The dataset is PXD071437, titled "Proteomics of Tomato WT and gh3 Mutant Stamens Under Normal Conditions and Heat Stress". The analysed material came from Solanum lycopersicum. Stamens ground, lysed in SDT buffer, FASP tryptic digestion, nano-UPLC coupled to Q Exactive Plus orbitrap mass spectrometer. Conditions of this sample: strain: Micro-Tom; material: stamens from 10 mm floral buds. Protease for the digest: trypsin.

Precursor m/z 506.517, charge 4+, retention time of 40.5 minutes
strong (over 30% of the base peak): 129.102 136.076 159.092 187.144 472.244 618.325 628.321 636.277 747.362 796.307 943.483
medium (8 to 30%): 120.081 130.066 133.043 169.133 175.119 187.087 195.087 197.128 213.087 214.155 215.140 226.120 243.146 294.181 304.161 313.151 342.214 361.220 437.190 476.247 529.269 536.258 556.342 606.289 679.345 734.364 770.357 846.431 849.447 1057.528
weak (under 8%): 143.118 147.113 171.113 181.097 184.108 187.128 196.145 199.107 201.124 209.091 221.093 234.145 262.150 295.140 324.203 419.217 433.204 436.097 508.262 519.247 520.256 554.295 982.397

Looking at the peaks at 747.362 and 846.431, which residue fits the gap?
The match is valine (V): gap 99.069, residue mass 99.068.

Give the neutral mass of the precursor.
The expression (m/z − 1.00728) × 4 evaluates to 2022.039 Da.

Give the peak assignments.
171.113 [internal-PT-CO], 175.119 [y1], 181.097 [internal-PT-H2O], 187.144 [a2], 197.128 [b2-H2O], 199.107 [internal-PT], 213.087 [internal-PD], 215.140 [b2], 243.146 [internal-NK], 295.140 [internal-PTN-H2O], 304.161 [y2], 313.151 [internal-PTN], 342.214 [internal-NKV], 419.217 [y11+++], 433.204 [y3], 472.244 [y8++], 520.256 [y9-H2O++], 529.269 [y9++], 556.342 [b5], 618.325 [y5], 628.321 [y11++], 734.364 [y13++], 747.362 [y6], 846.431 [y7], 943.483 [y8], 1057.528 [y9]

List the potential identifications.
TLNKVPDPTNPVEGKEER
Confidence in the match: 0.99

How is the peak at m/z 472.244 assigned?
Peak m/z 472.244 -> y8++: the last 8 residues (PVEGKEER), charge 2+.

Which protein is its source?
glucose-6-phosphate 1-epimerase (LOC101263563, A0A3Q7F7C5), residues 201 to 218 (other genes whose proteins hold it: 1).

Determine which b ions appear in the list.
b2 and b5.

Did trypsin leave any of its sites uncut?
Total missed: 2 (after K4 and K15).